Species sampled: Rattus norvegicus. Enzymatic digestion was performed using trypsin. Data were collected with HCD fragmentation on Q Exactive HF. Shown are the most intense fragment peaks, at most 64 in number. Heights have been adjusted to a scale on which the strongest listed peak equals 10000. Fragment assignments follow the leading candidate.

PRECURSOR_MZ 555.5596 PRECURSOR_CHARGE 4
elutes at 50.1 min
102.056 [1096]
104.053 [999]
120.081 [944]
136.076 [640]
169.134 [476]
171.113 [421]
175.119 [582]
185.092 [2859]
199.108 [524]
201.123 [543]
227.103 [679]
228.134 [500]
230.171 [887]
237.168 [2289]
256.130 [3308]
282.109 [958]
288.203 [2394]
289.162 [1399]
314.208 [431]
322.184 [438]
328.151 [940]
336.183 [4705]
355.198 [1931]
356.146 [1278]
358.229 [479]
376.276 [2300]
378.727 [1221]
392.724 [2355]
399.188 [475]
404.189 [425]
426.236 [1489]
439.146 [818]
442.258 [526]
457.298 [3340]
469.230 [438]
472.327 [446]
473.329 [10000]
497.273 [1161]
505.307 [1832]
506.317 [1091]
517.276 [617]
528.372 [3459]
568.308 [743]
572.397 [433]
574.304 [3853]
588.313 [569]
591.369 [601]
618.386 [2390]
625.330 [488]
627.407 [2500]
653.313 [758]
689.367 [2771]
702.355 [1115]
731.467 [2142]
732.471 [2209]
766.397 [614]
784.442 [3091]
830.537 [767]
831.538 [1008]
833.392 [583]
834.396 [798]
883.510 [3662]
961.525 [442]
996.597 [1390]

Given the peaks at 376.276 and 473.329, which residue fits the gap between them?
The gap equals 97.053 and corresponds to proline (P), which has a residue mass of 97.053.

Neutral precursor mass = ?
2218.209 Da, the result of (m/z minus 1.00728) times 4.

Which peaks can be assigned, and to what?
102.06: imm(E), 185.09: b2, 228.13: a3, 230.17: intact tag, 237.17: y2^2, 256.13: b3, 355.20: b4, 356.15: internal PEE, 376.28: y1, 426.24: b5, 469.23: internal PEEL, 473.33: y2, 497.27: b6, 568.31: b7, 572.40: y3, 625.33: b8, 653.31: internal PLSPEE

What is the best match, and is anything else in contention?
* [+42.0106]-AAAVAAAGAGEPLSPEELVPK[+229.1629]: 0.99
Likely co-fragmented peptide: [+229.1629]-VAAFLDDLSQK[+229.1629] (3+, m/z 555.66): 591.37: y3, 618.39: b4, 731.47: b5, 961.53: b7